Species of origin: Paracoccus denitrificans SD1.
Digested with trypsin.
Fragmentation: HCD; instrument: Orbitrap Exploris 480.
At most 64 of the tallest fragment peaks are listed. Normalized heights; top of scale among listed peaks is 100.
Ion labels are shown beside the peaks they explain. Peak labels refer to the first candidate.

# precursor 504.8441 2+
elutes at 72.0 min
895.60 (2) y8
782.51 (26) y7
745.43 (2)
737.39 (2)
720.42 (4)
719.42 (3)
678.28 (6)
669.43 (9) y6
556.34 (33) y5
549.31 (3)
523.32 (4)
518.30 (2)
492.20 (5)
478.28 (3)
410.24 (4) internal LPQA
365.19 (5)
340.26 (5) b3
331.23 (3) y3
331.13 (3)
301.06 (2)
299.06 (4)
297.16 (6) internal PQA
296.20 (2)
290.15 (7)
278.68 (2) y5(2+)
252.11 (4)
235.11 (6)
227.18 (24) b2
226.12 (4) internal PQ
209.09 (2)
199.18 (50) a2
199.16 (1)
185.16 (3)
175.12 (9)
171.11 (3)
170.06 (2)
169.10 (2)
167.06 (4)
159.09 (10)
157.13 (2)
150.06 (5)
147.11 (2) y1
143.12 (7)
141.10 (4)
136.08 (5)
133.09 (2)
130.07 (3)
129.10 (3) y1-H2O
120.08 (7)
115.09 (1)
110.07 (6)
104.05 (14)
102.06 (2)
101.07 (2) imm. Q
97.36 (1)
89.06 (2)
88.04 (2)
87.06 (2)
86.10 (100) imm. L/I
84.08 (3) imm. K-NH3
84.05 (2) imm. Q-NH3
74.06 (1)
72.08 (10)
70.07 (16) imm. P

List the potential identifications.
1. LIILPQALK (secure, 99%)

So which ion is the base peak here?
m/z 86.10 is labelled imm. L/I, which refers to the immonium ion of leucine or isoleucine.

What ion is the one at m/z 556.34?
Peak m/z 556.34 -> y5: the last 5 residues (PQALK), charge 1+.